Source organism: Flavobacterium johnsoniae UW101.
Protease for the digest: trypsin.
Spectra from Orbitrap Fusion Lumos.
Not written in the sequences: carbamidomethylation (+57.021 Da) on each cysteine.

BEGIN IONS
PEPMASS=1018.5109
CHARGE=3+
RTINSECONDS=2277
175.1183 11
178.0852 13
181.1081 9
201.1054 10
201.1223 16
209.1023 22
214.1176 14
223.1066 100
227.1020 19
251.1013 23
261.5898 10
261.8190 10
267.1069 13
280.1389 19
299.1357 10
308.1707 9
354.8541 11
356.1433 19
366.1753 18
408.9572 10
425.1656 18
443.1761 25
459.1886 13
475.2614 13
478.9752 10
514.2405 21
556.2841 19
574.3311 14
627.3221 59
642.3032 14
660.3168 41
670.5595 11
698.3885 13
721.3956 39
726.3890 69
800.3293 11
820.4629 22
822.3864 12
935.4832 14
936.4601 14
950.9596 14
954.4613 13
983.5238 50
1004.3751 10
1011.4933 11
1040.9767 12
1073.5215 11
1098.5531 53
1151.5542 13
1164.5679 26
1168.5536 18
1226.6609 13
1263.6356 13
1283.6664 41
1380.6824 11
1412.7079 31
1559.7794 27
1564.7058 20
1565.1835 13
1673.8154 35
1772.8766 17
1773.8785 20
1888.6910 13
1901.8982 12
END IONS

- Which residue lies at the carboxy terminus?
  Arginine, written R.

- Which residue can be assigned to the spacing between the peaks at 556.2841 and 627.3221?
  Gap 71.0380: alanine (A), residue mass 71.0371.

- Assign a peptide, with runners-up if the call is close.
  ISFAHAVPEESIVNFEGKDYVFVQTAR
Estimated probability: 0.99

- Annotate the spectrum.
  175.1183: y1, 181.1081: int AH-CO, 201.1223: b2, 209.1023: int AH, 214.1176: int VN, 227.1020: int PE, 280.1389: int AHA, 308.1707: int HAV, 356.1433: int PEE, 443.1761: int PEES, 475.2614: y4, 556.2841: b5, 574.3311: y5, 627.3221: b6, 721.3956: y6, 726.3890: b7, 820.4629: y7, 983.5238: y8, 1098.5531: y9, 1164.5679: y20 2+, 1168.5536: b11, 1263.6356: b12-H2O, 1283.6664: y11, 1412.7079: y12, 1559.7794: y13, 1673.8154: y14, 1772.8766: y15, 1773.8785: y15 iso1

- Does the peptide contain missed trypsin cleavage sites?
  The enzyme failed to cut after K18, giving a count of 1.